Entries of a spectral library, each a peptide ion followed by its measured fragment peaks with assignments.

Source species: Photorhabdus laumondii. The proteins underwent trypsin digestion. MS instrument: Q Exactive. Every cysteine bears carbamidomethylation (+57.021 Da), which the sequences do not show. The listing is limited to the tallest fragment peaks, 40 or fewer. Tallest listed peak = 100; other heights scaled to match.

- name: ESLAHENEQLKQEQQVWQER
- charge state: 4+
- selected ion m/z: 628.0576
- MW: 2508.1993
175.119 / 9% <y1>, 235.120 / 3%, 240.098 / 4% <int. EQ-H2O>, 258.108 / 5% <int. EQ>, 301.140 / 5% <y4-NH3(2+)>
304.162 / 6% <y2>, 309.654 / 5% <y4(2+)>, 405.207 / 7%, 405.708 / 9%, 414.212 / 5% <y3-H2O>
415.192 / 4% <y3-NH3>, 432.221 / 23% <y3>, 446.694 / 5% <b8-H2O(2+)>, 520.250 / 4% <b5-H2O>, 575.293 / 4%
601.274 / 4% <y4-NH3>, 618.300 / 100% <y4>, 649.296 / 4% <b6-H2O>, 695.339 / 5% <b12-H2O(2+)>, 717.368 / 30% <y5>
751.348 / 4%, 759.863 / 12% <b13-H2O(2+)>, 763.338 / 8% <b7-H2O>, 768.374 / 8%, 768.874 / 10% <b13(2+)>
815.379 / 4%, 823.892 / 6% <b14-H2O(2+)>, 828.400 / 5% <y6-NH3>, 832.900 / 7% <b14(2+)>, 845.427 / 10% <y6>
879.419 / 3%, 887.919 / 5% <b15-H2O(2+)>, 892.382 / 8% <b8-H2O>, 896.926 / 4% <b15(2+)>, 910.394 / 4% <b8>
1020.440 / 9% <b9-H2O>, 1038.446 / 5% <b9>, 1071.457 / 3%, 1133.525 / 12% <b10-H2O>, 1151.538 / 8% <b10>
Estimated confidence: 99%

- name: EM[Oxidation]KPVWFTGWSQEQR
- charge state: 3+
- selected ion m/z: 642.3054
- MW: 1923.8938
136.076 / 6%, 150.058 / 8%, 159.078 / 5% <int. TG>, 159.092 / 92% <immonium W>, 169.134 / 10% <int. PV-CO>
171.113 / 5%, 175.119 / 17% <y1>, 181.098 / 6%, 187.087 / 13%, 195.077 / 6%
196.061 / 6%, 197.129 / 7% <int. PV>, 199.108 / 6%, 213.087 / 5% <b2-CH4SO>, 216.098 / 8% <int. SQ>
216.114 / 7% <int. GW-CO>, 217.137 / 6%, 221.096 / 5%, 244.109 / 10% <int. GW>, 259.075 / 7% <b2-H2O>
286.151 / 5% <y2-NH3>, 303.178 / 23% <y2>, 383.207 / 7% <int. PVW>, 408.684 / 7% <y6-NH3(2+)>, 417.197 / 7% <y6(2+)>
419.196 / 14%, 432.221 / 16% <y3>, 543.253 / 7% <y4-NH3>, 560.280 / 25% <y4>, 583.292 / 18% <b5-H2O>
630.276 / 8%, 647.311 / 100% <y5>, 769.369 / 17% <b6-H2O>, 787.377 / 6% <b6>, 833.391 / 37% <y6>
868.440 / 6%, 890.412 / 80% <y7>, 916.436 / 5% <b7-H2O>, 991.460 / 48% <y8>, 1138.530 / 11% <y9>
Estimated confidence: 99%

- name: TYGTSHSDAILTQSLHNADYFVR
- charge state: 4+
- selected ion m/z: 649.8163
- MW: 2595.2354
192.102 / 6%, 193.097 / 5%, 199.181 / 12% <int. IL-CO>, 227.175 / 16% <int. IL>, 237.123 / 100% <a2>
265.118 / 10% <b2>, 340.260 / 4%, 355.173 / 4%, 383.168 / 4% <int. GTSH>, 511.247 / 15% <y8(2+)>
549.325 / 5%, 584.319 / 16% <y4>, 611.305 / 7% <y10(2+)>, 656.265 / 6%, 666.824 / 8% <y11-NH3(2+)>
696.349 / 8% <y18(3+)>, 699.346 / 5% <y5>, 725.361 / 6% <y19(3+)>, 725.857 / 17% <y12(2+)>, 732.389 / 5%
769.348 / 6%, 770.381 / 10% <y6>, 772.046 / 10%, 778.050 / 26% <y21(3+)>, 778.383 / 41% <y21(3+) isotope>
782.400 / 14% <y13(2+)>, 832.405 / 7% <y22(3+)>, 861.432 / 16%, 882.432 / 4%, 884.427 / 24% <y7>
920.374 / 14% <b9>, 931.975 / 4% <y16(2+)>, 932.475 / 6% <y16(2+) isotope>, 960.500 / 22%, 975.489 / 10% <y17(2+)>
1021.485 / 25% <y8>, 1033.459 / 8% <b10>, 1073.585 / 18%, 1134.572 / 5% <y9>, 1221.602 / 9% <y10>
Estimated confidence: 99%

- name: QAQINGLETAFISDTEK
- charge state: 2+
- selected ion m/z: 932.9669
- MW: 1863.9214
129.103 / 37% <y1-H2O>, 147.113 / 13% <y1>, 172.108 / 15% <a2>, 175.119 / 20%, 182.093 / 18% <b2-H2O>
183.077 / 13% <b2-NH3>, 200.103 / 35% <b2>, 203.121 / 19%, 310.151 / 20% <b3-H2O>, 311.135 / 100% <b3-NH3>
328.162 / 86% <b3>, 377.203 / 18% <y3>, 396.231 / 13%, 424.218 / 17% <b4-NH3>, 579.263 / 63% <y5>
595.284 / 39% <b6-NH3>, 655.368 / 20%, 692.349 / 29% <y6>, 823.480 / 35%, 827.372 / 18%
839.416 / 38% <y7>, 898.410 / 29%, 910.454 / 26% <y8>, 915.460 / 24%, 923.964 / 41% <parent-H2O(2+)>
924.464 / 51% <parent-NH3(2+)>, 966.547 / 13%, 1011.497 / 68% <y9>, 1140.544 / 50% <y10>, 1160.569 / 15%
1161.578 / 27%, 1162.577 / 35%, 1174.557 / 54%, 1253.626 / 13% <y11>, 1309.728 / 42%
1310.672 / 61%, 1311.655 / 36%, 1407.675 / 14% <y13-NH3>, 1424.693 / 65% <y13>, 1537.777 / 28% <y14>
Estimated confidence: 99%

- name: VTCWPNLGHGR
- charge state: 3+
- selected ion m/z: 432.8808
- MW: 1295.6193
100.076 / 19%, 119.082 / 17%, 120.081 / 75%, 127.087 / 10%, 128.107 / 19%
129.103 / 19%, 133.043 / 19% <immonium C(cam)>, 145.097 / 43%, 147.113 / 11%, 159.092 / 24% <immonium W>
173.092 / 31%, 173.129 / 36% <a2>, 175.119 / 13% <y1>, 188.049 / 8%, 201.124 / 16% <b2>
212.103 / 11%, 221.129 / 14%, 232.141 / 7% <y2>, 233.165 / 19%, 261.158 / 32%
262.086 / 28%, 302.150 / 20%, 319.123 / 49%, 332.193 / 29%, 343.144 / 7% <b3-H2O>
347.118 / 11%, 369.199 / 12% <y3>, 375.705 / 45% <y7(2+)>, 426.222 / 26% <y4>, 431.262 / 47%
460.231 / 22% <y8-NH3(2+)>, 468.745 / 13% <y8(2+)>, 539.305 / 14% <y5>, 544.346 / 38%, 653.349 / 15% <y6>
654.340 / 7%, 691.415 / 34%, 733.375 / 8% <y7-NH3>, 750.401 / 100% <y7>, 936.481 / 12% <y8>
Estimated confidence: 99%

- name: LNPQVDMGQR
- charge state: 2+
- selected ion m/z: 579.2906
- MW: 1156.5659
84.082 / 3%, 86.097 / 50% <immonium L/I>, 101.071 / 4% <immonium Q>, 110.072 / 6%, 115.087 / 9%
129.103 / 6%, 136.076 / 3%, 147.113 / 3%, 173.129 / 10%, 175.119 / 8% <y1>
183.113 / 16%, 198.124 / 9% <int. PQ-CO>, 200.140 / 8% <a2>, 201.124 / 8%, 211.108 / 13% <b2-NH3>
226.119 / 44% <int. PQ>, 228.135 / 22% <b2>, 268.166 / 2%, 325.188 / 10% <b3>, 330.166 / 5%
360.199 / 8% <y3>, 408.193 / 5% <y7-H2O(2+)>, 436.220 / 2% <b4-NH3>, 440.214 / 6% <int. PQVD>, 457.215 / 21% <y8-NH3(2+)>
465.727 / 100% <y8(2+)>, 491.240 / 24% <y4>, 505.721 / 3%, 551.296 / 2%, 553.274 / 3%
561.280 / 2%, 606.267 / 27% <y5>, 705.336 / 46% <y6>, 728.368 / 2%, 729.355 / 9%
816.367 / 5% <y7-NH3>, 833.393 / 19% <y7>, 930.447 / 54% <y8>, 957.465 / 4%, 1055.458 / 6%
Estimated confidence: 99%